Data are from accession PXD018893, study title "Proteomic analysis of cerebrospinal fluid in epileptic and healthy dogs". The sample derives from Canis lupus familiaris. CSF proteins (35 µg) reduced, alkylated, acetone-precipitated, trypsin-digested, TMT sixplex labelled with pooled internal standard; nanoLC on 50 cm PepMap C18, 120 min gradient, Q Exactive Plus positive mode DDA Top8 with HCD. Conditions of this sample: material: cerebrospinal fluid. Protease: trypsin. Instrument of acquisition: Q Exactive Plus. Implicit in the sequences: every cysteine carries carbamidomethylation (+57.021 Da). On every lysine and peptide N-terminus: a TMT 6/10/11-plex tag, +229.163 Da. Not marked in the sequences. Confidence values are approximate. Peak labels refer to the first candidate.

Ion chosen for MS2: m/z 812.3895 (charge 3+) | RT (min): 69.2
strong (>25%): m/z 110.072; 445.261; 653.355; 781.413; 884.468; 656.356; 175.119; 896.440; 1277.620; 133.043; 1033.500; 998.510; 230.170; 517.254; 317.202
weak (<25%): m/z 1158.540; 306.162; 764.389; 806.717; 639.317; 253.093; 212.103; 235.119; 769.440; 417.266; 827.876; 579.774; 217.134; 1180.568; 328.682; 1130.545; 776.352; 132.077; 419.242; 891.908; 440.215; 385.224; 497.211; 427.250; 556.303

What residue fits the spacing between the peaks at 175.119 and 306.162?
Between the peaks lies a gap of 131.043, matching methionine (M), for which the residue mass is 131.040.

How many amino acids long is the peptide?
The peptide is 18 residues long.

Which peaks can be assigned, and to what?
- y1, 175.119
- y2, 306.162
- y3, 419.242
- y4, 556.303
- y5, 653.355
- y6, 781.413
- y7, 896.440
- y8, 1033.500
- y8++, 517.254
- y9, 1180.568
- y10, 1277.620
- y10++, 639.317
- y12++, 776.352
- b1, 317.202
- b2, 445.261
- b4, 656.356
- b5, 769.440
- b6, 884.468
- b7, 998.510
- b8, 1158.540
- b12++, 827.876
- b13++, 891.908
- y6-NH3, 764.389
- y7-NH3++, 440.215
- b2-H2O, 427.250
- a2, 417.266
- a8, 1130.545
- p-NH3+++, 806.717
- int(PN), 212.103
- int(PH), 235.119
- int(HD), 253.093
- int(PFHD), 497.211
- immonium H, 110.072
- immonium C(cam), 133.043
- whole tag, 230.170

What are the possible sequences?
1. SQPNLDNCPFHDQPHLMR	99%

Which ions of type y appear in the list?
y1, y2, y3, y4, y5, y6, y7, y8, y9, y10 and y12.

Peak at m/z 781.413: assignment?
The peak at m/z 781.413 is y6: the last 6 residues (QPHLMR), charge 1+.